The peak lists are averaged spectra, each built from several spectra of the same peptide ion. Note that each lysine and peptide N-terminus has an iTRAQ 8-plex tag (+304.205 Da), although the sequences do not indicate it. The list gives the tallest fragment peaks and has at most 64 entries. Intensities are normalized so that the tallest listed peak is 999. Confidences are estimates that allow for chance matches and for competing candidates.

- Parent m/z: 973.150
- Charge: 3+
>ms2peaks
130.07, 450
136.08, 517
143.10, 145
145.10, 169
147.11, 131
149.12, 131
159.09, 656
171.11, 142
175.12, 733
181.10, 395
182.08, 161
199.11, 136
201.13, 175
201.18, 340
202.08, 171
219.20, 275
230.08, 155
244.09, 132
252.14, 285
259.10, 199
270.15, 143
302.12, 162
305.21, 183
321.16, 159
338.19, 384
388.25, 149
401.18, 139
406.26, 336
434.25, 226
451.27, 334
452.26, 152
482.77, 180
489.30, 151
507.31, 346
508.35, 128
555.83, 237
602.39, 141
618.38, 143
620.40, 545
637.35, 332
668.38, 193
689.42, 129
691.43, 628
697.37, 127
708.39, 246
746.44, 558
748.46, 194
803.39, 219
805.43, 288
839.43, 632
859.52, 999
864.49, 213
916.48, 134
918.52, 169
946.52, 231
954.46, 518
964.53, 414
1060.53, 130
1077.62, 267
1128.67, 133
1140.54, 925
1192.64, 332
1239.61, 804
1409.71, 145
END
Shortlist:
1) TTLAGDTLDNSN(+0.98)GIVWDMAWLYR (95%)
Calculated mass: 2916.4271 Da | Bonds covered: 18 of 22 | Source protein: MltA-interacting protein (mipA, P0A908) | Location: 126-148
Labelled peaks: y1 (175.12); y2 (338.19); y3 (451.27); y4 (637.35); y5 (708.39); y6 (839.43); y7 (954.46); y8 (1140.54); y9 (1239.61); y11 (1409.71); b1 (406.26); b2 (507.31); b3 (620.40); b4 (691.43); b5 (748.46); b7 (964.53); b8 (1077.62); b9 (1192.64); y2-NH3 (321.16); b2-H2O (489.30); b3-H2O (602.39); b7-H2O (946.52); internal GI (171.11); internal NS (202.08); internal DN (230.08); internal AGD (244.09); internal WD (302.12); internal VWD (401.18); immonium Y (136.08); immonium W (159.09); whole tag (305.21)

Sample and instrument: Sample source (organism): Escherichia coli. Peptide fragmentation: HCD.